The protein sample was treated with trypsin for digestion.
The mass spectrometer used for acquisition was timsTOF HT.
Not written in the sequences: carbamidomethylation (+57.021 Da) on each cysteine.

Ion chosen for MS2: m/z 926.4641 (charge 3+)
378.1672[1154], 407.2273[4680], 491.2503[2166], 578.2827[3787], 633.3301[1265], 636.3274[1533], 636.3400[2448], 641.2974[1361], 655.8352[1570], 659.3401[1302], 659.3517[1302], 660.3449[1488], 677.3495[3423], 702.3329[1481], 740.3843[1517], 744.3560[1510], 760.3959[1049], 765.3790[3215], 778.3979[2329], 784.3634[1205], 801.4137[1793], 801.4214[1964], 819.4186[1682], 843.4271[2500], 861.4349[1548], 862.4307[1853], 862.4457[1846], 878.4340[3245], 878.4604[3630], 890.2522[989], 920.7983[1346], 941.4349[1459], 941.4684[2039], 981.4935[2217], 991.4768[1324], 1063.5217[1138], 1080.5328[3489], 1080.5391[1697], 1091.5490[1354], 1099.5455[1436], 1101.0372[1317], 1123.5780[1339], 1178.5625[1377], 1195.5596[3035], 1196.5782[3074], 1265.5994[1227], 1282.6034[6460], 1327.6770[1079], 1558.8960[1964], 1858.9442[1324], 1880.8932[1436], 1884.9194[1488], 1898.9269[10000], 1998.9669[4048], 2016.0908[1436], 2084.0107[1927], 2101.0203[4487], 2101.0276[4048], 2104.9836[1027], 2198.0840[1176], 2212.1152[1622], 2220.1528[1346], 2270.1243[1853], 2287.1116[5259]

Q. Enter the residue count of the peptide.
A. It has 24 residues.

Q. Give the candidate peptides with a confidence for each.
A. VDYLSVTTPYGISVSDW(ox)IEQTYPK
How sure: 90%

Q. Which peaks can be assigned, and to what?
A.
407.2273,y3+
636.3400,y5+
765.3790,y6+
878.4604,y7+
1080.5391,y8+
1195.5596,y9+
1282.6034,y10+
1898.9269,y16+
2101.0203,y18+
2287.1116,y20+
378.1672,b3+
491.2503,b4+
578.2827,b5+
677.3495,b6+
778.3979,b7+
1196.5782,b11+
2270.1243,b20+
1063.5217,y8-NH3+
1880.8932,y16-H2O+
941.4349,y16-NH3++
991.4768,y17-H2O++
2084.0107,y18-NH3+
1091.5490,y19-H2O++
659.3401,b6-H2O+
760.3959,b7-H2O+
861.4349,b8-H2O+
1178.5625,b11-H2O+

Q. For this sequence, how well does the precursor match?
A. +8.0 ppm, based on a calculated m/z of 926.4567.

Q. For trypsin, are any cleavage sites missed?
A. Missed sites: 0.

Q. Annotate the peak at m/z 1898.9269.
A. You are looking at y16+ at m/z 1898.9269, which corresponds to the last 16 residues (PYGISVSDWIEQTYPK), charge 1+.